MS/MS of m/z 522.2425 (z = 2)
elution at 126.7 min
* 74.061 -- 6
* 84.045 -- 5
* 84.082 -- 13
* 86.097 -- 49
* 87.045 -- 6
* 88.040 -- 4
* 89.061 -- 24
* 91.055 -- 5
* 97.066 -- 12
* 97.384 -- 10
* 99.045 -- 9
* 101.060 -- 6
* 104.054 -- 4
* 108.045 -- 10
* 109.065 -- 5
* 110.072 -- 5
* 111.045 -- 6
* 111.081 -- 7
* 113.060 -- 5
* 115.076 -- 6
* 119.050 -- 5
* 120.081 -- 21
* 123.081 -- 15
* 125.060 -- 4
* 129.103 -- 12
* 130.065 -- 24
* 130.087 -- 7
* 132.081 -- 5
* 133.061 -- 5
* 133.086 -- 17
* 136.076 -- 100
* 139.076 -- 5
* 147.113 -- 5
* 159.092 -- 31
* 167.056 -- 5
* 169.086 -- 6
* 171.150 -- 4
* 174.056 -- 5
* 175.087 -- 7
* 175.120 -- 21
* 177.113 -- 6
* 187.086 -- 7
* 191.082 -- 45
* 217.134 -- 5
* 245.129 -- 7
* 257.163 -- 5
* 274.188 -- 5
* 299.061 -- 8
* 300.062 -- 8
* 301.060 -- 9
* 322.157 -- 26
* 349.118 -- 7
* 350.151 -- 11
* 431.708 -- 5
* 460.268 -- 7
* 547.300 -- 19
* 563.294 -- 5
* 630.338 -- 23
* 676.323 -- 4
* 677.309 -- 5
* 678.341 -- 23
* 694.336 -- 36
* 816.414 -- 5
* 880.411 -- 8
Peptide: YWM[+15.9949]SWVR
Assignment confidence: secure, 99%
Modified residues: oxidation on M3
Formula: C50H66N12O11S
Theoretical neutral mass: 1042.4695 Da
Precursor error: +0.9 ppm
Explained intensity: 40%
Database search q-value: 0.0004
Species: Homo sapiens
Neutral mass: 1042.470 Da
Peaks accounted for: Imm-M 104.054 | Imm-Y 136.076 | Imm-W 159.092 | y1 175.120 | y2-NH3 257.163 | y2 274.188 | a2 322.157 | b2 350.151 | y6-H2O++ 431.708 | y3 460.268 | y4 547.300 | y5-CH4SO 630.338 | y5-H2O 676.323 | y5-NH3 677.309 | y5 694.336 | y6-CH4SO 816.414 | y6 880.411

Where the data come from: The proteins underwent trypsin digestion. Acquisition details: instrument Q Exactive HF, fragmentation HCD.